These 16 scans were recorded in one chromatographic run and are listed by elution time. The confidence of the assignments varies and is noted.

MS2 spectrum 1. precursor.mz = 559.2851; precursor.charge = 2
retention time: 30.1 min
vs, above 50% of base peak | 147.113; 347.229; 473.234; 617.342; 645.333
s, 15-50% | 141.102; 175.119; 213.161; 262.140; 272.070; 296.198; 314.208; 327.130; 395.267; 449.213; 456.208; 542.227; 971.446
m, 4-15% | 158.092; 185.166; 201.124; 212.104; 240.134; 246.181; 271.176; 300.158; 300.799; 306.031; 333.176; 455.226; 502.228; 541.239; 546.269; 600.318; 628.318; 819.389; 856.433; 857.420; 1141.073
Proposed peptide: RYEPVPNDK
P(correct): 0.99
Fragment assignments:
147.11	y1
262.14	y2
473.23	y4
449.21	b3
546.27	b4
645.33	b5
856.43	b7
971.45	b8
455.23	y4-H2O
456.21	y4-NH3
628.32	b5-NH3
617.34	a5
212.10	int. PN
327.13	int. PND

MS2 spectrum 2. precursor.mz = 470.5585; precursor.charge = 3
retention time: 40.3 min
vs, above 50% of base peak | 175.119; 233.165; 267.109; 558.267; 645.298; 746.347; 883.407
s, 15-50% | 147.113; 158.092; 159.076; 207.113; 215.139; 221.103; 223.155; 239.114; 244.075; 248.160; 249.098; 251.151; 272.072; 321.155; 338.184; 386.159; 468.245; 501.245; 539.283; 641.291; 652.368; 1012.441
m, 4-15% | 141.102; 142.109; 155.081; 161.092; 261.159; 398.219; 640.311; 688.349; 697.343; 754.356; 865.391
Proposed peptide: FLHEHTSGYYR
P(correct): 0.99
Fragment assignments:
175.12	y1
338.18	y2
501.25	y3
558.27	y4
645.30	y5
746.35	y6
883.41	y7
1012.44	y8
261.16	b2
398.22	b3
158.09	y1-NH3
321.16	y2-NH3
865.39	y7-H2O
233.17	a2
221.10	int. HT-H2O
223.16	int. LH-CO
239.11	int. HT
249.10	int. HE-H2O
251.15	int. LH
267.11	int. HE

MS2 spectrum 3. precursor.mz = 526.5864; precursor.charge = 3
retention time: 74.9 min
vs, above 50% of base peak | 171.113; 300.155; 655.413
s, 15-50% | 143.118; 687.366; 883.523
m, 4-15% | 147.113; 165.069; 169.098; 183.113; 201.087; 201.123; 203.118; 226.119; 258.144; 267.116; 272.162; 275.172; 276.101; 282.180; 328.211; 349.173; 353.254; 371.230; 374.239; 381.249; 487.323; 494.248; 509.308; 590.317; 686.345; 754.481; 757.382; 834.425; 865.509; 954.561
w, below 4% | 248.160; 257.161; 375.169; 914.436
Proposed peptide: M[Oxidation]QVMTHFPGAISDK
P(correct): 0.80
Could also be: MQVM[Oxidation]THFPGAISDK, 0.05
Same sequence; the site is what is uncertain.
Fragment assignments (top candidate):
147.11	y1
349.17	y3
590.32	y6
687.37	y7
276.10	b2
375.17	b3
258.14	y5-H2O++

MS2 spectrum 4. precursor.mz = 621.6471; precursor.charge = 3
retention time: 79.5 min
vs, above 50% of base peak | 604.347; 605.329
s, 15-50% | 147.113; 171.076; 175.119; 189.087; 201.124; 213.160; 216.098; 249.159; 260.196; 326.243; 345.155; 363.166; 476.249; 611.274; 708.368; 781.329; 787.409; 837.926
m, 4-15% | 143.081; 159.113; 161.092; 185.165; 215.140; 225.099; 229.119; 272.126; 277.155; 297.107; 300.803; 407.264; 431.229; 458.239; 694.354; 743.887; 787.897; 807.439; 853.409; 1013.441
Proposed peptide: STTSAPEEEILNRYPR
P(correct): 0.90
Fragment assignments:
175.12	y1
708.37	y11++
743.89	y12++
787.41	y13++
837.93	y14++
189.09	b2
171.08	b2-H2O
272.13	b3-H2O
161.09	a2

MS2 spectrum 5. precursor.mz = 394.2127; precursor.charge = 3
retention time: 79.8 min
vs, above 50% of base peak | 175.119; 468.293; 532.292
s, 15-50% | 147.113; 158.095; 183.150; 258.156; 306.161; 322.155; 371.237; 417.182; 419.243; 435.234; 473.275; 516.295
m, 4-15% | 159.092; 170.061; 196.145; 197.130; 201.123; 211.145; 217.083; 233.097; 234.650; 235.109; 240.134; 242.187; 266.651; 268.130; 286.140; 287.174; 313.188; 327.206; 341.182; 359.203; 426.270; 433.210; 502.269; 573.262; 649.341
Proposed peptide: LKEMFPLM[Oxidation]R
P(correct): 0.99
Fragment assignments:
175.12	y1
322.16	y2
435.23	y3
532.29	y4
266.65	y4++
242.19	b2
502.27	b4
649.34	b5
158.10	y1-NH3
258.16	y2-CH4SO
468.29	y4-CH4SO
234.65	y4-CH4SO++

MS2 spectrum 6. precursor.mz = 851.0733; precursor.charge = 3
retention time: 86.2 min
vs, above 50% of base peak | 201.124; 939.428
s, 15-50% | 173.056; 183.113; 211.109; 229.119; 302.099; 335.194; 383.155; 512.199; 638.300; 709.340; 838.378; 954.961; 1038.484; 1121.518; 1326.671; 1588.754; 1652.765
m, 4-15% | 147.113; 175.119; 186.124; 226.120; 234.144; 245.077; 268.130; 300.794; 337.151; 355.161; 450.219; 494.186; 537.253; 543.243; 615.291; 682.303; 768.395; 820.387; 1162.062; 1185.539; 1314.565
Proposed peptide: EVGDELGAKPQLEM[Oxidation]VTEATSDTSK
P(correct): 0.99
Fragment assignments:
147.11	y1
234.14	y2
335.19	y3
450.22	y4
537.25	y5
638.30	y6
709.34	y7
838.38	y8
939.43	y9
1038.48	y10
1185.54	y11
1314.57	y12
1652.77	y15
954.96	y18++
1162.06	y22++
229.12	b2
211.11	b2-H2O
268.13	b3-H2O
383.16	b4-H2O
512.20	b5-H2O
682.30	b7-H2O
201.12	a2
173.06	int. GD
226.12	int. PQ
245.08	int. DE
302.10	int. GDE

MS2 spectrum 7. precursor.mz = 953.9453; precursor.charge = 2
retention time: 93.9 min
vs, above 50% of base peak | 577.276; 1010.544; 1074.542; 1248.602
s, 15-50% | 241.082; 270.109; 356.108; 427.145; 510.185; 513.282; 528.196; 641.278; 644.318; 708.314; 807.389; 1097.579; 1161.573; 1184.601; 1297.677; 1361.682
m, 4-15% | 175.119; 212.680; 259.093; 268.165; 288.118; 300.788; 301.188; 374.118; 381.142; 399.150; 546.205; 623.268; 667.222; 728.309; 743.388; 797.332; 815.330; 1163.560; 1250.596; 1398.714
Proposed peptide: EEDATLSSPAVVMPTM[Oxidation]GR
P(correct): 0.99
Fragment assignments:
175.12	y1
577.28	y5
708.31	y6
807.39	y7
1074.54	y10
1161.57	y11
1248.60	y12
1361.68	y13
259.09	b2
374.12	b3
546.21	b5
644.32	y6-CH4SO
743.39	y7-CH4SO
1010.54	y10-CH4SO
1097.58	y11-CH4SO
1184.60	y12-CH4SO
241.08	b2-H2O
356.11	b3-H2O
427.15	b4-H2O
528.20	b5-H2O
641.28	b6-H2O
728.31	b7-H2O
815.33	b8-H2O
268.17	int. PAV
270.11	int. DAT-H2O
288.12	int. DAT

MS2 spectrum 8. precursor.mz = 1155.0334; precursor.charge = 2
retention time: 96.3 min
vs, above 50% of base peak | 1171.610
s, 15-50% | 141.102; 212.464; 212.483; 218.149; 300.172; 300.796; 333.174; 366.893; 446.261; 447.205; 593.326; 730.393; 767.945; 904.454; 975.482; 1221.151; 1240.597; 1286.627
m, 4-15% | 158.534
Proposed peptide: LWM[Oxidation]ATM[Oxidation]QEDPVASSHFIDAK
P(correct): 0.99
Fragment assignments:
218.15	y2
333.17	y3
446.26	y4
593.33	y5
730.39	y6
904.45	y8
975.48	y9
1171.61	y11
1286.63	y12
300.17	b2
447.21	b3

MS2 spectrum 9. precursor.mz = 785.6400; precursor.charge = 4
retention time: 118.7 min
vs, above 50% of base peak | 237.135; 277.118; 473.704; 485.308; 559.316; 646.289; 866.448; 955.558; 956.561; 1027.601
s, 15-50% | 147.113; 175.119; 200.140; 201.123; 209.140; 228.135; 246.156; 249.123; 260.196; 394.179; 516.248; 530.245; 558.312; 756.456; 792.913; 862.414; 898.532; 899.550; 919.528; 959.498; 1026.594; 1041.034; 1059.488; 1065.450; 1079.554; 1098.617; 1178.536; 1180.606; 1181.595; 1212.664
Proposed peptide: HVVGDHADDLYSVFGAPILRDGASEEEIK
P(correct): 0.90
Fragment assignments:
147.11	y1
260.20	y2
862.41	y8
792.91	y15++
866.45	y16++
959.50	y18++
1041.03	y19++
237.14	b2
473.70	b9++
1059.49	b10
530.25	b10++
646.29	b12-H2O++
209.14	a2
Likely co-fragmented peptide: FELTC[Carbamidomethyl]YSLAPQIK, 2+, precursor 785.41. Ions: b2 277.12, y4 485.31, y7 756.46, y8 919.53, y9 1079.55, y10 1180.61

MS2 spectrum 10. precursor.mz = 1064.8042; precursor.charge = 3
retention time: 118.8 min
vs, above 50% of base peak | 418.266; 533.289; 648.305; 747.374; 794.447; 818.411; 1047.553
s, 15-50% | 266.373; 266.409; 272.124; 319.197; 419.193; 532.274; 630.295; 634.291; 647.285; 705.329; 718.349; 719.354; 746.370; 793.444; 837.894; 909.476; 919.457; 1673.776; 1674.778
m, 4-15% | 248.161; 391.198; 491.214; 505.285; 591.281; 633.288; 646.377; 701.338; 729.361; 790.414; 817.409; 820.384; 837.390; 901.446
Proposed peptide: M[Oxidation]KENC[Carbamidomethyl]M[Oxidation]TNYTTIPTEIMDHNVSPFMR
P(correct): 0.60
Fragment assignments:
1673.78	y14
837.39	y14++
532.27	y4-H2O
719.35	y6-NH3
837.89	y14++ 13C
1674.78	y14 13C

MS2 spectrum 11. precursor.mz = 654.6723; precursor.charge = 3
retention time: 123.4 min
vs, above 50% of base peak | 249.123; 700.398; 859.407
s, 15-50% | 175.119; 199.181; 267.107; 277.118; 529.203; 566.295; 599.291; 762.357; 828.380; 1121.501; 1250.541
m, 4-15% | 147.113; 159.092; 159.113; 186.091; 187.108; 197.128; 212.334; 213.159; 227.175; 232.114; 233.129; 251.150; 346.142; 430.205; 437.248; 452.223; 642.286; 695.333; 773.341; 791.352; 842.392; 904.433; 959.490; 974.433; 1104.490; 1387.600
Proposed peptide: EDKEAFAIVC[Carbamidomethyl]VPLSEVR
P(correct): 0.90
Fragment assignments:
175.12	y1
700.40	y6
959.49	y8
791.35	b7
904.43	b8
773.34	b7-H2O
Likely co-fragmented peptide: FESVIHEFDPYFNYR, 3+, precursor 654.97. Ions: b2 277.12, y3 452.22, y4 599.29, y5 762.36, y6 859.41, y7 974.43, b9 1104.49, y8 1121.50, y9 1250.54, y10 1387.60

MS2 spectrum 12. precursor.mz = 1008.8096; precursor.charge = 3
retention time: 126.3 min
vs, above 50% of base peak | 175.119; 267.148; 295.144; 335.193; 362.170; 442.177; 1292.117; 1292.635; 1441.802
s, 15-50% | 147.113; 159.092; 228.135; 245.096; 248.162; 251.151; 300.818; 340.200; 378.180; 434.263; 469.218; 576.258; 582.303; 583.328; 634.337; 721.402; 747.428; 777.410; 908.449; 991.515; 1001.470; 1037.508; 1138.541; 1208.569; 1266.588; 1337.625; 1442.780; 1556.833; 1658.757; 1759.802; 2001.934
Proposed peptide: FFM[Oxidation]PAWNLEITGTYAQTEMGHGTHLR
P(correct): 0.99
Fragment assignments:
175.12	y1
583.33	y5
777.41	y7
908.45	y8
1037.51	y9
1138.54	y10
1266.59	y11
1337.63	y12
1658.76	y15
1759.80	y16
2001.93	y18
1001.47	y18++
1292.12	y23++
295.14	b2
442.18	b3
378.18	b3-CH4SO
267.15	a2
228.14	int. NL
245.10	int. M[Oxidation]P
251.15	int. HL
469.22	int. PAWN
582.30	int. PAWNL
159.09	imm(W)

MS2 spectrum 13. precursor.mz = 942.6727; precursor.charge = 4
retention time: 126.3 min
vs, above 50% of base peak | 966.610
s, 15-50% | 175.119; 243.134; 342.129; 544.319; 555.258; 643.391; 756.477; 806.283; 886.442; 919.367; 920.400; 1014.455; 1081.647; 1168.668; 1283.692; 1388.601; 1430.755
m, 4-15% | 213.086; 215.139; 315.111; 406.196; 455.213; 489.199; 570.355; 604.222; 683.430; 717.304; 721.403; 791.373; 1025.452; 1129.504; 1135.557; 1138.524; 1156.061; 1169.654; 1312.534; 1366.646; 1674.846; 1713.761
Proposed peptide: GFSKEELETC[Carbamidomethyl]MVNQSPGC[Carbamidomethyl]PDYSILSFM[Oxidation]GAFHGR
P(correct): 0.60
Fragment assignments:
175.12	y1
791.37	y7
1025.45	y9
1138.52	y10
1713.76	y15
1014.46	y18++
1312.53	b11

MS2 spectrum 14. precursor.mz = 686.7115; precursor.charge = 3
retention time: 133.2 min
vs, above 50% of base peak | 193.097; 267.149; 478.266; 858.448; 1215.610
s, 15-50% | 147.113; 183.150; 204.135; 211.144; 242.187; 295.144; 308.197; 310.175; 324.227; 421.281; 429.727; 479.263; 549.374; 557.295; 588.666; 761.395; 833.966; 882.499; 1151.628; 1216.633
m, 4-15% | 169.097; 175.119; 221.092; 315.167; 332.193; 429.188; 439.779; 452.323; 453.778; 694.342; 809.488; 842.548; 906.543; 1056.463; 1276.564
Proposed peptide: FFPPILKPM[Oxidation]LPPNAFQGK
P(correct): 0.99
Fragment assignments:
147.11	y1
204.14	y2
332.19	y3
479.26	y4
761.40	y7
858.45	y8
429.73	y8++
1215.61	y11
833.97	y15++
882.50	y16++
588.67	y16+++
295.14	b2
315.17	y3-NH3
1151.63	y11-CH4SO
267.15	a2
183.15	int. PI-CO
211.14	int. PI
242.19	int. LK
308.20	int. PPI
324.23	int. PIL
421.28	int. PPIL
452.32	int. PILK
549.37	int. PPILK

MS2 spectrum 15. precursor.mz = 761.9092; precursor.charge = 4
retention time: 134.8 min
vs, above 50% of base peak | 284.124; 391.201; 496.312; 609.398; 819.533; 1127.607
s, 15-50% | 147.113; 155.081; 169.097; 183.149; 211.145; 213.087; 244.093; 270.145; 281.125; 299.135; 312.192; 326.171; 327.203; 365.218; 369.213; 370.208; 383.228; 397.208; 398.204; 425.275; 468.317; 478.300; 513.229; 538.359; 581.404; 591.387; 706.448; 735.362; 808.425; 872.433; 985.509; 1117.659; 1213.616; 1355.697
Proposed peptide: APTIILPLPGSGVDQLC[Carbamidomethyl]VDILHSEKPM[Oxidation]K
P(correct): 0.98
Fragment assignments:
147.11	y1
391.20	y3
735.36	y6
872.43	y7
985.51	y8
1213.62	y10
169.10	b2
270.15	b3
383.23	b4
496.31	b5
609.40	b6
706.45	b7
819.53	b8
1117.66	b12
327.20	y3-CH4SO
808.43	y7-CH4SO
365.22	b4-H2O
478.30	b5-H2O
591.39	b6-H2O
468.32	a5
581.40	a6
155.08	int. PG
183.15	int. LP-CO
211.15	int. LP
244.09	int. DQ
299.14	int. PGSG
312.19	int. PTI
398.20	int. PGSGV
425.28	int. PTII
513.23	int. PGSGVD
538.36	int. PTIIL

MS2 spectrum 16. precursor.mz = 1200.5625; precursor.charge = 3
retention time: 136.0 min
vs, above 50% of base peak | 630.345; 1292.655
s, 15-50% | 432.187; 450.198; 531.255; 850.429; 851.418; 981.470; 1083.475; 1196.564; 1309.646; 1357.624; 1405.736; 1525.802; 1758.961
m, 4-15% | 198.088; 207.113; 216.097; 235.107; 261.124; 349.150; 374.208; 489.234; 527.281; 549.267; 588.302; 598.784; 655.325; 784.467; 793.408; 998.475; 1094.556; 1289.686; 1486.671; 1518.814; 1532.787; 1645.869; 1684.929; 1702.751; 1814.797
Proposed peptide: AM[Oxidation]EDAHLDAILILGEAFASEEPFDFGTQSTTEK
P(correct): 0.90
Fragment assignments:
851.42	y8
998.48	y9
1357.62	y12
1486.67	y13
1702.75	y15
1083.48	b10
1196.56	b11
598.78	b11++
1309.65	b12
655.33	b12++

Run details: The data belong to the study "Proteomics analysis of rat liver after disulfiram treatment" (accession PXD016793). Taxonomy: Rattus norvegicus. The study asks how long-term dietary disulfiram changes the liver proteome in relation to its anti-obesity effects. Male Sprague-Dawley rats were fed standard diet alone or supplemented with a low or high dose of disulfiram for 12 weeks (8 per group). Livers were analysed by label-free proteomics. The sample: strain: Sprague-Dawley; material: liver; treatment: disulfiram; dose: 100 mg/kg body weight; medium: standard diet; time: 12 weeks. Proteins were subjected to digestion with trypsin. Fragmentation: HCD; instrument: Q Exactive.